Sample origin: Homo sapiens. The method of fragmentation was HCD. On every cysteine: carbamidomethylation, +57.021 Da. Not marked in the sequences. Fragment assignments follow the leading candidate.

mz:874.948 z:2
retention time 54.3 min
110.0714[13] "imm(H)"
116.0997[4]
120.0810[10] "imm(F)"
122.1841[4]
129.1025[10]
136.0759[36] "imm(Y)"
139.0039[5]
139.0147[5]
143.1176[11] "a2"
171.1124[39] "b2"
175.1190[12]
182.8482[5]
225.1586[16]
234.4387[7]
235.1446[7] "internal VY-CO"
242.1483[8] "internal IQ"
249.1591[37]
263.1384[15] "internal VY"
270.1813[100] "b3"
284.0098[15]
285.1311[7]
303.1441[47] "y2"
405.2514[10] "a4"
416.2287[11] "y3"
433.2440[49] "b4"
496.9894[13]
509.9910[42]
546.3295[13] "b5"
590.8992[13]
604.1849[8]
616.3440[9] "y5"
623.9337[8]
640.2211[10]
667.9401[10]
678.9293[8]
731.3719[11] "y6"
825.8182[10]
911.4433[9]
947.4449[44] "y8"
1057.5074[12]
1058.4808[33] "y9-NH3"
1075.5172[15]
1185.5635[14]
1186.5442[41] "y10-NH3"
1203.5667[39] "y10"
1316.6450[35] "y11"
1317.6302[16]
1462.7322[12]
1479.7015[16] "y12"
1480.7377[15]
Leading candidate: GLVYIQQTDDSLIHF
Probability: 99%
Mods: none
Formula: C80H121N19O25
Monoisotopic mass: 1747.8781 Da
Intensity explained: 64%
Cleavages seen: 9 of 14
Taxon: Homo sapiens
Measured neutral mass: 1747.881 Da
Residues the ladder does not order: G1-L2, T8-D9, S11-L12, H14-F15